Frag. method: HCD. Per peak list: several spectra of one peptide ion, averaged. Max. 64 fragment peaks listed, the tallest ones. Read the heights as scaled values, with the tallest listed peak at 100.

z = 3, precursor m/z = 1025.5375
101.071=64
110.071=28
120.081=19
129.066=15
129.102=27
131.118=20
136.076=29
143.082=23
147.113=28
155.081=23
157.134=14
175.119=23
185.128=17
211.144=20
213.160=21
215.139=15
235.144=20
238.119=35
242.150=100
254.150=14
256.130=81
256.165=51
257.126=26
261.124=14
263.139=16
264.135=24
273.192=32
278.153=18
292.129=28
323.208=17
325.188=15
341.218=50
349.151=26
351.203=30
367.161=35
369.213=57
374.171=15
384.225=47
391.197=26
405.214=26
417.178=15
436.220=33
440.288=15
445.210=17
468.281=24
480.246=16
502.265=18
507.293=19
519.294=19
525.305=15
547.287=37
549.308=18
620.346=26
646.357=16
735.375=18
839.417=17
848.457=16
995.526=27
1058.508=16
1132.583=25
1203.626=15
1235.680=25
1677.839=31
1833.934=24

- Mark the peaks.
  * 101.071 = Imm-Q
* 110.071 = Imm-H
* 120.081 = Imm-F
* 129.102 = y1-H2O
* 136.076 = Imm-Y
* 143.082 = b1
* 147.113 = y1
* 238.119 = PGT-H2O internal
* 242.150 = ALG internal
* 256.130 = PGT internal
* 256.165 = b2
* 261.124 = y2-NH3
* 278.153 = y2
* 325.188 = VQP internal
* 369.213 = PGTI internal
* 384.225 = b3
* 391.197 = QYV internal
* 405.214 = LQY internal
* 436.220 = y4
* 468.281 = PGTIV internal
* 519.294 = a4
* 525.305 = PGTIVG internal
* 547.287 = b4
* 549.308 = y5
* 620.346 = y6
* 646.357 = b5
* 735.375 = y7
* 839.417 = y17^2
* 848.457 = y8
* 995.526 = y9
* 1132.583 = y10
* 1203.626 = y11
* 1677.839 = y17
* 1833.934 = y19

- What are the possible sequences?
  [+71.0371]-ALQYVQPGTIVGVGTGSTAAHFIDALGTMK (confidence 99%)

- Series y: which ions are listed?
  y1, y2, y4, y5, y6, y7, y8, y9, y10, y11, y17 and y19.

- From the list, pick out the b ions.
  b1, b2, b3, b4 and b5.

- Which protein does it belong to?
  Ribose-5-phosphate isomerase A (rpiA, P0A7Z0), residues 14 to 43.

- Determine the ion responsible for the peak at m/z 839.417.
  m/z 839.417 = y17^2; the last 17 residues (GTGSTAAHFIDALGTMK), charge 2+.